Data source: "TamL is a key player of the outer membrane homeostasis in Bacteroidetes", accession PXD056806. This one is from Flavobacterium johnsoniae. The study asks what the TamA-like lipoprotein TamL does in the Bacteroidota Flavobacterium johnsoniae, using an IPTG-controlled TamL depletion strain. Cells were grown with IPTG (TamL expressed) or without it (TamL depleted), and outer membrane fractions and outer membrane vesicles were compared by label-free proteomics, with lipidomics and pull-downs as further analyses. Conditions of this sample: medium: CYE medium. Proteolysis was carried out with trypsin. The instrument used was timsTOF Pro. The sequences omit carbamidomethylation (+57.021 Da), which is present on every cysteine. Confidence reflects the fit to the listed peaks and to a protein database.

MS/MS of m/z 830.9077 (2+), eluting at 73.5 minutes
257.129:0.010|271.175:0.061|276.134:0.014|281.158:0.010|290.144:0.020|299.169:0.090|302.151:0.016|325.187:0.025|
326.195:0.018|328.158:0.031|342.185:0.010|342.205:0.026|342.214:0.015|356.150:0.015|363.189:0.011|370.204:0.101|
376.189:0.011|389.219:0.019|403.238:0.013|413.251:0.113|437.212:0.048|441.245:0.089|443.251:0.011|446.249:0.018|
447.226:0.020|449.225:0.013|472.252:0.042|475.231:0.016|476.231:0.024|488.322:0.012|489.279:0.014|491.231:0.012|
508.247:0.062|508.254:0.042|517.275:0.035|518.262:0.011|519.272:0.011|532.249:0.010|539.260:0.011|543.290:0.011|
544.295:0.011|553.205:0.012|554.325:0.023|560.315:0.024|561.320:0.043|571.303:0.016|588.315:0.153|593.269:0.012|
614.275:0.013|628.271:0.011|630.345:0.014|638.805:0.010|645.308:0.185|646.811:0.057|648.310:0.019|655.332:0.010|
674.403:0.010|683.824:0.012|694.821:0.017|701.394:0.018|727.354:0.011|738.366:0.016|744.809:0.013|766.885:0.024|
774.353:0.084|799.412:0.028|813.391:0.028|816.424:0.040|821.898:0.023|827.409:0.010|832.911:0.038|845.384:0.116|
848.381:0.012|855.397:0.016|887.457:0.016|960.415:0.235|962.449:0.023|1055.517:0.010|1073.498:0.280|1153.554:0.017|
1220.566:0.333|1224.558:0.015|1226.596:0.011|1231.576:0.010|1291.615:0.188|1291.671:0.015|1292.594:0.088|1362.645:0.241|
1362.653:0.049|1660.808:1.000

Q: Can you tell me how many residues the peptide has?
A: Number of residues: 16.

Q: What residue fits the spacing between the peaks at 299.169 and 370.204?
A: Between the peaks lies a gap of 71.035, matching alanine (A), for which the residue mass is 71.037.

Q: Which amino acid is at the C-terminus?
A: It is arginine (R).

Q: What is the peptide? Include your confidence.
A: AGGIAAFIDAEHAFDR
ID confidence: secure, 99%

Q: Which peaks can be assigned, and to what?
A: 271.175 = a4, 281.158 = b4-H2O, 290.144 = y2, 299.169 = b4, 342.214 = a5, 370.204 = b5, 413.251 = a6, 437.212 = y3, 441.245 = b6, 447.226 = internal-AFID, 491.231 = y4-NH3, 508.254 = y4, 560.315 = a7, 588.315 = b7, 645.308 = y5, 701.394 = b8, 738.366 = y13 2+, 766.885 = y14 2+, 774.353 = y6, 816.424 = b9, 821.898 = parent-H2O 2+, 845.384 = y7, 887.457 = b10, 960.415 = y8, 1073.498 = y9, 1153.554 = b12, 1220.566 = y10, 1291.615 = y11, 1362.645 = y12, 1660.808 = parent

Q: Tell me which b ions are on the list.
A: b4, b5, b6, b7, b8, b9, b10 and b12.

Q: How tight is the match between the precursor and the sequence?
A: The computed m/z is 830.9075; the error is therefore +0.2 ppm.